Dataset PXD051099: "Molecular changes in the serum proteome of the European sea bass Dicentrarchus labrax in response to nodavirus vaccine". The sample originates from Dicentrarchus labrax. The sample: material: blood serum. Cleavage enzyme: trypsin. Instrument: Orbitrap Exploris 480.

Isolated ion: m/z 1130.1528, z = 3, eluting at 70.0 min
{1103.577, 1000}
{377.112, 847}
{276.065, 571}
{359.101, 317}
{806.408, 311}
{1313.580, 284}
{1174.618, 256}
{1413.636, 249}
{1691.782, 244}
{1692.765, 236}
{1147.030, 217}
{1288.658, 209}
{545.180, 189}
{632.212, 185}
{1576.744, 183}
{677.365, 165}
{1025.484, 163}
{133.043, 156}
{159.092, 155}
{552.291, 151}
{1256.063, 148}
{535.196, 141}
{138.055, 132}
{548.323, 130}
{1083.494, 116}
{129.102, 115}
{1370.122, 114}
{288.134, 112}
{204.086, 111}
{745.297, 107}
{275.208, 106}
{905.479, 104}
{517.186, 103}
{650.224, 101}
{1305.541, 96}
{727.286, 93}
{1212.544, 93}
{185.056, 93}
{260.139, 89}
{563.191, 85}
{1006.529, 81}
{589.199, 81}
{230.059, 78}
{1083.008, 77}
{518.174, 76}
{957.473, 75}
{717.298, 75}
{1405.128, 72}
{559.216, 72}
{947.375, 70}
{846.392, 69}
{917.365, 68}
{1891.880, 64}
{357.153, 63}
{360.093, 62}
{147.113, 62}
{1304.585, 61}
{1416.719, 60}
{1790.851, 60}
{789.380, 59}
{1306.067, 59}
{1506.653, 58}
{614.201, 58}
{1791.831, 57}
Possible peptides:
  C[Carbamidomethyl]DTWSIN[Deamidated]SMGADGTTVDC[Carbamidomethyl]QNAPTVEEC[Carbamidomethyl]LKK: secure, 99%
Molecular formula: C137H218N38O54S4; Monoisotopic mass: 3387.4363 Da; Share of listed intensity explained: 80%; Bond coverage: 25 of 29; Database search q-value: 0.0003; Neutral mass: 3387.437 Da; Stretches of unproven order: C1-D2, G10-A11, G13-T14, C27-L28
What each peak is: y1-H2O = 129.102 | a1 = 133.043 | y1 = 147.113 | immonium W = 159.092 | TW-CO internal = 260.139 | y2 = 275.208 | b2 = 276.065 | TW internal = 288.134 | b3-H2O = 359.101 | b3 = 377.112 | a4 = 535.196 | b4-H2O = 545.180 | y4 = 548.323 | y9(2+) = 552.291 | b4 = 563.191 | b5-H2O = 632.212 | b5 = 650.224 | y5 = 677.365 | b6-H2O = 745.297 | y6-NH3 = 789.380 | y6 = 806.408 | y14(2+) = 846.392 | y7 = 905.479 | y8 = 1006.529 | y18(2+) = 1025.484 | y19(2+) = 1083.008 | y9 = 1103.577 | y21(2+) = 1147.030 | y10 = 1174.618 | y22(2+) = 1212.544 | y23(2+) = 1256.063 | y11 = 1288.658 | y24-H2O(2+) = 1304.585 | y24(2+) = 1313.580 | y25(2+) = 1370.122 | y26-NH3(2+) = 1405.128 | y26(2+) = 1413.636 | y12 = 1416.719 | y13 = 1576.744 | y14 = 1691.782 | y15 = 1790.851 | y16 = 1891.880